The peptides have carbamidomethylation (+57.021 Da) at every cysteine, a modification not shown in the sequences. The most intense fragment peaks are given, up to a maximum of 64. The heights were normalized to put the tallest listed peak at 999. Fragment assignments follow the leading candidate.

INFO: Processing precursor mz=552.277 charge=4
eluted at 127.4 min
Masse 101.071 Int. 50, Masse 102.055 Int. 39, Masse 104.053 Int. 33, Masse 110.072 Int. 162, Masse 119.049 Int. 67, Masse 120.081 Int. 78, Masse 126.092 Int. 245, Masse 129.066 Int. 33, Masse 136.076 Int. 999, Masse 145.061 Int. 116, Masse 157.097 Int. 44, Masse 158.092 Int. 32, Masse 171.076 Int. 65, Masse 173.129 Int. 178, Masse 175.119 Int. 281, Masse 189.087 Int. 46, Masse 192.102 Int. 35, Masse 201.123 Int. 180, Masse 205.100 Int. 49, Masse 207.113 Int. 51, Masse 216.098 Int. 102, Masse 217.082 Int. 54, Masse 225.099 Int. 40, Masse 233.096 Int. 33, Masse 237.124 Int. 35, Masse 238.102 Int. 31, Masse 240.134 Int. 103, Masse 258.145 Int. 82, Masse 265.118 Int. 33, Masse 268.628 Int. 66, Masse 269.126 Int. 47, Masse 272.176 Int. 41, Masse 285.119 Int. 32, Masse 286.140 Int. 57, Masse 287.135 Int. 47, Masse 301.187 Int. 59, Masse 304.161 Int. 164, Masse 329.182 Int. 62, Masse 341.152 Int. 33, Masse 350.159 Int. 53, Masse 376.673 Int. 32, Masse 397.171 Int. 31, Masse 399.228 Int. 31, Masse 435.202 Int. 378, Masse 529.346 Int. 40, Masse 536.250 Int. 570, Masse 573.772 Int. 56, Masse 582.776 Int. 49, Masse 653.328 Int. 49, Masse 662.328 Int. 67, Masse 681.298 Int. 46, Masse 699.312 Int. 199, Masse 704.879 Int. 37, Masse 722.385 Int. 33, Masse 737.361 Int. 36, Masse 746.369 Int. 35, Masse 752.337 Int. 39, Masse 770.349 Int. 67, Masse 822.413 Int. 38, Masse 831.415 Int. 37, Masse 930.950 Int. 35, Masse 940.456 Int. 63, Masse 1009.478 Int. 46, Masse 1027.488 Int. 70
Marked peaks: 101.071 is GA-CO internal | 102.055 is immonium E | 104.053 is immonium M | 110.072 is immonium H | 126.092 is immonium K(ac)-NH3 | 129.066 is GA internal | 136.076 is immonium Y | 145.061 is SG internal | 158.092 is y1-NH3 | 173.129 is a2 | 175.119 is y1 | 189.087 is SE-CO internal | 201.123 is b2 | 205.100 is TM-CO internal | 216.098 is SGA internal | 217.082 is SE internal | 225.099 is HS internal | 233.096 is TM internal | 237.124 is YT-CO internal | 240.134 is b3-H2O | 258.145 is b3 | 265.118 is YT internal | 268.628 is y4++ | 286.140 is K[+42.0106]D internal | 287.135 is y2-NH3 | 301.187 is a4 | 304.161 is y2 | 329.182 is b4 | 341.152 is y5-H2O++ | 350.159 is y5++ | 376.673 is y6-H2O++ | 435.202 is y3 | 536.250 is y4 | 573.772 is y10-H2O++ | 582.776 is y10++ | 653.328 is b13-H2O++ | 662.328 is b13++ | 681.298 is y5-H2O | 699.312 is y5 | 737.361 is y13-H2O++ | 746.369 is y13++ | 752.337 is y6-H2O | 770.349 is y6 | 822.413 is y14-H2O++ | 831.415 is y14++ | 930.950 is y16-NH3++ | 940.456 is y8 | 1009.478 is y9-H2O | 1027.488 is y9
Assignment: ISGASEK[+42.0106]DIVHSGLAYTMER 85% / [+42.0106]-ISGASEKDIVHSGLAYTMER 10%
Modified residues: acetylation on K7 | Chemical formula: C94H152N26O33S | Share of listed intensity explained: 89% | Protein match: Glutamate dehydrogenase 1, mitochondrial (GLUD1, P00367) | Position in protein: 497-516 | Precursor neutral mass: 2205.079 Da | Residues whose order the peaks leave open: I1-S2, S5-E6, D8-V10

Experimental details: Material from Homo sapiens was analysed. Experimental condition: method: Q Exactive, LC-MS/MS. For digestion, trypsin was used. Fragmented by HCD.